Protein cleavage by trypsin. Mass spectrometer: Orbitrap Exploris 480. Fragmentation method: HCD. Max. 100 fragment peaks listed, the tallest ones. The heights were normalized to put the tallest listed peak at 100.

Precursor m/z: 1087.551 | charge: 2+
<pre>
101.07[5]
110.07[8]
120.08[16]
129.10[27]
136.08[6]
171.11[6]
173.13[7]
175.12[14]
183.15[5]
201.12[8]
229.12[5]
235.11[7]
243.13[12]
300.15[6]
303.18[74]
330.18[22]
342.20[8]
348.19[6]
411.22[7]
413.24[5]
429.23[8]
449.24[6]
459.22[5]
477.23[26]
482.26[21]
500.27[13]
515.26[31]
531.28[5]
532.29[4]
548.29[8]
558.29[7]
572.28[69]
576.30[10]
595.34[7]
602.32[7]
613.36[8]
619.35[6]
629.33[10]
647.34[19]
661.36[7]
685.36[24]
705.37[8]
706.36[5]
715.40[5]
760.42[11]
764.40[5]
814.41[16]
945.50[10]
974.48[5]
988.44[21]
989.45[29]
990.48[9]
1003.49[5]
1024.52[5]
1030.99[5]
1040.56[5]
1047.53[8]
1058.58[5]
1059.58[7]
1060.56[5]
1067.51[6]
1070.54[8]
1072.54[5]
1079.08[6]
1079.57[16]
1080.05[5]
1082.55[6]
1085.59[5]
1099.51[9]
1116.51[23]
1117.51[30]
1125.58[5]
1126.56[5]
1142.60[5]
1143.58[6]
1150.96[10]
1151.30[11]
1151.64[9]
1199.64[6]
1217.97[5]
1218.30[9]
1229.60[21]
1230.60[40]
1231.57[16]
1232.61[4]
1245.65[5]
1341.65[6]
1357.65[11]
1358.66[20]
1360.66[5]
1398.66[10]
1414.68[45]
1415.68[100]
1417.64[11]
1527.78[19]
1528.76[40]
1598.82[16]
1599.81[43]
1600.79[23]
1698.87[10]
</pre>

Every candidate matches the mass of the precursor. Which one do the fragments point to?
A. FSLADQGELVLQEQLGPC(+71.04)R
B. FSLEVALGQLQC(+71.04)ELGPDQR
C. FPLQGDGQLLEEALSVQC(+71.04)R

Answer: B
Counting the matched b and y ions gives 3 for A, 21 for B and 4 for C.

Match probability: 0.90
Fragment assignments:
m/z 101.07: immonium Q
m/z 120.08: immonium F
m/z 175.12: y1
m/z 235.11: b2
m/z 300.15: int(EVA)
m/z 303.18: y2
m/z 330.18: b3-H2O
m/z 342.20: int(LEV)
m/z 348.19: b3
m/z 413.24: int(LEVA)
m/z 429.23: int(SLEV)
m/z 449.24: a4
m/z 459.22: b4-H2O
m/z 477.23: b4
m/z 515.26: y4
m/z 558.29: b5-H2O
m/z 572.28: y5
m/z 576.30: b5
m/z 619.35: a6
m/z 629.33: b6-H2O
m/z 647.34: b6
m/z 685.36: y6
m/z 760.42: b7
m/z 814.41: y7
m/z 945.50: b9
m/z 988.44: y8
m/z 1040.56: b10-H2O
m/z 1058.58: b10
m/z 1116.51: y9
m/z 1229.60: y10
m/z 1357.65: y11
m/z 1414.68: y12
m/z 1527.78: y13
m/z 1598.82: y14